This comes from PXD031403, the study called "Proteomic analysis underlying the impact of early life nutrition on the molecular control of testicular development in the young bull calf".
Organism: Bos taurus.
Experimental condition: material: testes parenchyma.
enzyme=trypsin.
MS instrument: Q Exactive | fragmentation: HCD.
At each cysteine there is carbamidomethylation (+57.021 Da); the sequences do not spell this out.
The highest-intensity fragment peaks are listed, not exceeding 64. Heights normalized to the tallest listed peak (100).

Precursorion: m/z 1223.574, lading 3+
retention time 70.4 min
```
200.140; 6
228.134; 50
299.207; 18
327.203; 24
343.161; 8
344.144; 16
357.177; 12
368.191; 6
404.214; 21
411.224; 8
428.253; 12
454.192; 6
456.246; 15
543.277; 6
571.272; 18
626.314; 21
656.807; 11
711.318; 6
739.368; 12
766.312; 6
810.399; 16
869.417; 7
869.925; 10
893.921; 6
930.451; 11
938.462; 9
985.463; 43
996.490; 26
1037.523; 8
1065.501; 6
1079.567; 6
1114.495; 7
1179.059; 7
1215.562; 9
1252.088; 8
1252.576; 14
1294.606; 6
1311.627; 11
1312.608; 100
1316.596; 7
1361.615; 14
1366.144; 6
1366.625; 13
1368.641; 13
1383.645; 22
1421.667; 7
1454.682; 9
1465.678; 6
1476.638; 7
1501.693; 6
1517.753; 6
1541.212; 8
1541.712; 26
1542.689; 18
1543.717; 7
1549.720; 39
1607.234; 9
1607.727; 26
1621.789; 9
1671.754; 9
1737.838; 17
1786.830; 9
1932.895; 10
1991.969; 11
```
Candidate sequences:
1. GGIVEDPAAQVEGQDHAQEPVSAAPTEPFDNTTYK - very strong, 99%
Modifications: none; Theoretical neutral mass: 3667.6914 Da; Explained intensity: 71%; Bond coverage: 17 of 34; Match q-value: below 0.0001; Taxon: Bos taurus; Precursor neutral mass: 3667.700 Da; Order not shown by the fragments: G1-I3, P7-A8, E12-E19, P20-V21, T26-E27, P28-D30, N31-T32, T33-K35
Identified fragments: 411.22 y3 | 626.31 y5 | 985.46 y8 | 1215.56 y10 | 1312.61 y11 | 656.81 y11(2+) | 1383.65 y12 | 1454.68 y13 | 1541.71 y14 | 1737.84 y16 | 869.42 y16(2+) | 1316.60 y24(2+) | 1465.68 y27(2+) | 1549.72 y29(2+) | 1607.23 y30(2+) | 1671.75 y31(2+) | 228.13 b3 | 327.20 b4 | 456.25 b5 | 571.27 b6 | 739.37 b8 | 810.40 b9 | 938.46 b10 | 1037.52 b11 | 1179.06 b24(2+) | 1294.61 y11-H2O | 1366.63 y12-NH3 | 1541.21 y29-NH3(2+) | 200.14 a3 | 299.21 a4 | 428.25 a5 | 543.28 a6 | 344.14 int(VED) | 357.18 int(QVE) | 368.19 int(PAAQ) | 869.93 y16(2+) isotope | 1607.73 y30(2+) isotope